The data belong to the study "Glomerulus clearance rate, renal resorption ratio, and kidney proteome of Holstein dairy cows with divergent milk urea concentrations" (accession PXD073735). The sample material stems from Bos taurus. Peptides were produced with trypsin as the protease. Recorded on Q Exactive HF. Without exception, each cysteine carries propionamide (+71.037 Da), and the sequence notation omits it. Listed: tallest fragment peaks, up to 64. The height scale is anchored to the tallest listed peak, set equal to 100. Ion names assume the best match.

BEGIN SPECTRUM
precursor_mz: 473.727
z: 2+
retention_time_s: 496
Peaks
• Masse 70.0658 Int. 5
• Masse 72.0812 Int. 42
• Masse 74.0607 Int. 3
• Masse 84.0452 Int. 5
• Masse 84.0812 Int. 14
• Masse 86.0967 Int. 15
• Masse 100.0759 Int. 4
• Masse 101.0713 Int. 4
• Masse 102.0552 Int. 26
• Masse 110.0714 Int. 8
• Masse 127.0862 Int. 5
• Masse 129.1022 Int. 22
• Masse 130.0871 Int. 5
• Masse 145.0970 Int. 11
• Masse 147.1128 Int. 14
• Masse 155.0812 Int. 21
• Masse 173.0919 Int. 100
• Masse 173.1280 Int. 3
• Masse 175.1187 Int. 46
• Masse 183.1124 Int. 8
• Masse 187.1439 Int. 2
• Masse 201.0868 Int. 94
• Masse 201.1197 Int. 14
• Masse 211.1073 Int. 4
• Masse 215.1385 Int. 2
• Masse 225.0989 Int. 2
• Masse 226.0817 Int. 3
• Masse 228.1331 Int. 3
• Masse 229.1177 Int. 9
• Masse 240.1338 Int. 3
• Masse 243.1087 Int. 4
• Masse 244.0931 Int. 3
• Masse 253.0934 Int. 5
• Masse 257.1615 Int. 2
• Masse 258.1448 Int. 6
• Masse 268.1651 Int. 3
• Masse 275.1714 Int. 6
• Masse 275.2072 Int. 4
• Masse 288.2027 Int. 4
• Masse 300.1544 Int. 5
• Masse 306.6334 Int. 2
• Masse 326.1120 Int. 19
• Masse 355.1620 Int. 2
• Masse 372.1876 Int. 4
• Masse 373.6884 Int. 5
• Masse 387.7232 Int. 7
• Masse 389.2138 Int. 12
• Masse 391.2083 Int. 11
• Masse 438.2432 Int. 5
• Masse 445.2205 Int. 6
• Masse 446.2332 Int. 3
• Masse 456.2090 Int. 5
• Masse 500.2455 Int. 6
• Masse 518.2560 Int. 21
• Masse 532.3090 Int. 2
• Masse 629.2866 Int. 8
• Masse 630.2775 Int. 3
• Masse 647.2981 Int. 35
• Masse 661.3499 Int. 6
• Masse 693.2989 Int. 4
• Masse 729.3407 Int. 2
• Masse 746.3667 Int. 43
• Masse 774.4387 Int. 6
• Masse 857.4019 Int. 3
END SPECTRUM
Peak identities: 147.1128 [y1] | 275.1714 [y2] | 389.2138 [y3] | 518.2560 [y4] | 647.2981 [y5] | 746.3667 [y6] | 373.6884 [y6^2] | 201.0868 [b2] | 300.1544 [b3] | 129.1022 [y1-18] | 130.0871 [y1-17] | 257.1615 [y2-18] | 258.1448 [y2-17] | 372.1876 [y3-17] | 500.2455 [y4-18] | 629.2866 [y5-18] | 630.2775 [y5-17] | 729.3407 [y6-17] | 857.4019 [y7-18] | 173.0919 [a2] | 211.1073 [int(EV-18)] | 226.0817 [int(EN-18)] | 229.1177 [int(EV)] | 243.1087 [int(NQ)] | 244.0931 [int(EN)] | 72.0812 [imm. V] | 84.0452 [imm. E-18] | 84.0812 [imm. K-17] | 101.0713 [imm. Q] | 102.0552 [imm. E]
Proposed sequence: AEVEENQK (prob. 0.99)
Mods: none
Formula: C38H63N11O17
Explained intensity: 67%
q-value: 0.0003
Observed mass: 945.439 Da
Residues whose order the peaks leave open: A1-E2